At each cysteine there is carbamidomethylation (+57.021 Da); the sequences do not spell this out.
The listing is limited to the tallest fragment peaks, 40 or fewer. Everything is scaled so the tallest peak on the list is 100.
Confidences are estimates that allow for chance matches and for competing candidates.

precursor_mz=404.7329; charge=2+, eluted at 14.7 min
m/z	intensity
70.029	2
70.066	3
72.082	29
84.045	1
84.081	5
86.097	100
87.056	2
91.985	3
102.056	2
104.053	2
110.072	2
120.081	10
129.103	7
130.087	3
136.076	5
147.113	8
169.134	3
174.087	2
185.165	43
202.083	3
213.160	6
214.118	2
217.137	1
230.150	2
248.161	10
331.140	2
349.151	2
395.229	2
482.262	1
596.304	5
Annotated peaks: 72.082 -> imm V | 84.081 -> imm K-NH3 | 86.097 -> imm L/I | 87.056 -> imm N | 120.081 -> imm F | 129.103 -> y1-H2O | 130.087 -> y1-NH3 | 147.113 -> y1 | 174.087 -> NS-CO internal | 185.165 -> a2 | 202.083 -> NS internal | 213.160 -> b2 | 214.118 -> VN internal | 230.150 -> y2-H2O | 248.161 -> y2 | 331.140 -> NSF-H2O internal | 349.151 -> NSF internal | 395.229 -> y3 | 482.262 -> y4 | 596.304 -> y5
Proposed sequence: LVNSFTK
Confidence: very strong, 99%
Formula: C37H61N9O11 | Precursor mass error: +2.7 ppm | Bond coverage: 5 of 6 | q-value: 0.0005 | Stretches of unproven order: L1-V2

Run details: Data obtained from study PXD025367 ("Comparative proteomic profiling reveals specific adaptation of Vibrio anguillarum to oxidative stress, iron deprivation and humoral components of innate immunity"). Sample details: organism: Vibrio anguillarum. The proteins were cleaved with trypsin. The fragmentation method was HCD, and the measurements were made on Q Exactive.